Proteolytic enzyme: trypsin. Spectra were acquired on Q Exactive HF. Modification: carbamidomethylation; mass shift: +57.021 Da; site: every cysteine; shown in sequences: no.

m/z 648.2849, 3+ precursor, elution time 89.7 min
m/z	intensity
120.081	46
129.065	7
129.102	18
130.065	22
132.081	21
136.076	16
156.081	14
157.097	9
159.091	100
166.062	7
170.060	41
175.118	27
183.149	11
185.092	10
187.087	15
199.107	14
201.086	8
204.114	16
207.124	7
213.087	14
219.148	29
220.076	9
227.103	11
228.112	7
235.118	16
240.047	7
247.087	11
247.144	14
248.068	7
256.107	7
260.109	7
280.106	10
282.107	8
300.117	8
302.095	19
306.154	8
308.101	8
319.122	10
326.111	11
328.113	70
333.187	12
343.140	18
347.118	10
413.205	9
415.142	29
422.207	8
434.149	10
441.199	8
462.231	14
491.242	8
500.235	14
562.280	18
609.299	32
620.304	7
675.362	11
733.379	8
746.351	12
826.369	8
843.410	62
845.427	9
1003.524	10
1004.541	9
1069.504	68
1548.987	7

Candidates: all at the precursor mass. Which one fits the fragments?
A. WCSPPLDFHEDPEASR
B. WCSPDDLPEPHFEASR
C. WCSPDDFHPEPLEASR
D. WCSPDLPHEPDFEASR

WCSPDDLPEPHFEASR, choice B.

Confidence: 99%
Matched peaks: 120.081 -> imm F, 159.091 -> imm W, 175.118 -> y(1), 282.107 -> internal SPD-H2O, 300.117 -> internal SPD, 319.122 -> a(2), 328.113 -> internal PDD, 333.187 -> y(3), 347.118 -> b(2), 413.205 -> y(7)-H2O^2+, 415.142 -> internal SPDD, 422.207 -> y(7)^2+, 434.149 -> b(3), 441.199 -> internal PDDL, 462.231 -> y(4), 609.299 -> y(5), 746.351 -> y(6), 843.410 -> y(7), 1069.504 -> y(9)